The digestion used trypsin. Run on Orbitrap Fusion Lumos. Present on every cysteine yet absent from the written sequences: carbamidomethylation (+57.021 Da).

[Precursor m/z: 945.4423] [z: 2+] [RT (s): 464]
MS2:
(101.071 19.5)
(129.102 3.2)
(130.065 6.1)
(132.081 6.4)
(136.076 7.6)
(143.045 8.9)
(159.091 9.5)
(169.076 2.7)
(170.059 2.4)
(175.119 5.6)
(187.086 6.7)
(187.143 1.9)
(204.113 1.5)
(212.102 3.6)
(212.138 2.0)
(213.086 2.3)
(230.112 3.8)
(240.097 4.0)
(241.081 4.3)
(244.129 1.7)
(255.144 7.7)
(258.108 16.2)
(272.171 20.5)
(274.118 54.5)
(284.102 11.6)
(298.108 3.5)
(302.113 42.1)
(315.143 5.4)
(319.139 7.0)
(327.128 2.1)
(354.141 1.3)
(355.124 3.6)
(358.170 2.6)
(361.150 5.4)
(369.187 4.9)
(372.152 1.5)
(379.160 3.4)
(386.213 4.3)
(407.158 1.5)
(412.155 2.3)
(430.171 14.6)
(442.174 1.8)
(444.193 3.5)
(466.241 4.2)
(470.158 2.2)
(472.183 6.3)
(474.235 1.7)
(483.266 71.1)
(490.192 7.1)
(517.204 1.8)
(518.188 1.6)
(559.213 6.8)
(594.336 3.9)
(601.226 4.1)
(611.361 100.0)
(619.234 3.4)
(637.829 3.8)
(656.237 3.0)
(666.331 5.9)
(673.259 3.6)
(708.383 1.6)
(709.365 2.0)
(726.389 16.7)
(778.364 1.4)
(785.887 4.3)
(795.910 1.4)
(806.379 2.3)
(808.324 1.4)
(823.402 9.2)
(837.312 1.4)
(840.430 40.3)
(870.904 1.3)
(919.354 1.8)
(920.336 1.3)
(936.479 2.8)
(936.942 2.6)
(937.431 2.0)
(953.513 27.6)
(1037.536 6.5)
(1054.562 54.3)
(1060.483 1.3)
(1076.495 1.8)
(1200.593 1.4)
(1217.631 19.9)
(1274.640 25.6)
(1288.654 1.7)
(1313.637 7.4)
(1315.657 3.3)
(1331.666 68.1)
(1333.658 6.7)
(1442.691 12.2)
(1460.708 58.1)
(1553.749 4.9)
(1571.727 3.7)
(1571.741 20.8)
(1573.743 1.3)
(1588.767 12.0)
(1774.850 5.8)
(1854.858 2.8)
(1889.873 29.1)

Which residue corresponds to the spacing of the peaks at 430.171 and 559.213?
gap=129.042; residue=glutamate (E); residue mass=129.043

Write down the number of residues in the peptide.
Peptide length = 16 residues.

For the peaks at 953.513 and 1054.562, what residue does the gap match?
A gap of 101.049 fits threonine (T), residue mass 101.048.

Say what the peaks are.
175.12 [y1], 272.17 [y2], 386.21 [y3], 483.27 [y4], 611.36 [y5], 726.39 [y6], 840.43 [y7], 953.51 [y8], 1054.56 [y9], 1217.63 [y10], 1274.64 [y11], 637.83 [y11 2+], 1331.67 [y12], 666.33 [y12 2+], 1460.71 [y13], 1588.77 [y14], 1774.85 [y15], 302.11 [b2], 430.17 [b3], 559.21 [b4], 673.26 [b6], 255.14 [y2-NH3], 369.19 [y3-NH3], 466.24 [y4-NH3], 594.34 [y5-NH3], 708.38 [y6-H2O], 709.37 [y6-NH3], 823.40 [y7-NH3], 1037.54 [y9-NH3], 1200.59 [y10-NH3], 1442.69 [y13-H2O], 1571.74 [y14-NH3], 785.89 [y14-H2O 2+], 284.10 [b2-H2O], 919.35 [b8-H2O], 920.34 [b8-NH3], 274.12 [a2], 1889.87 [prec], 212.10 [int(PN)], 230.11 [int(QE-CO)], 240.10 [int(QE-H2O)], 244.13 [int(DK)], 258.11 [int(QE)], 315.14 [int(WQ)], 358.17 [int(NDK)], 372.15 [int(QEGG)], 379.16 [int(GGYT)], 407.16 [int(EGGY)], 101.07 [imm(Q)], 136.08 [imm(Y)], 159.09 [imm(W)]

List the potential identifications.
1) DWQEGGYTINDKPNPR 99%

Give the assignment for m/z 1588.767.
The signal at m/z 1588.767 corresponds to y14, namely the last 14 residues (QEGGYTINDKPNPR), charge 1+.

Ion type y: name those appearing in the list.
y1, y2, y3, y4, y5, y6, y7, y8, y9, y10, y11, y12, y13, y14 and y15.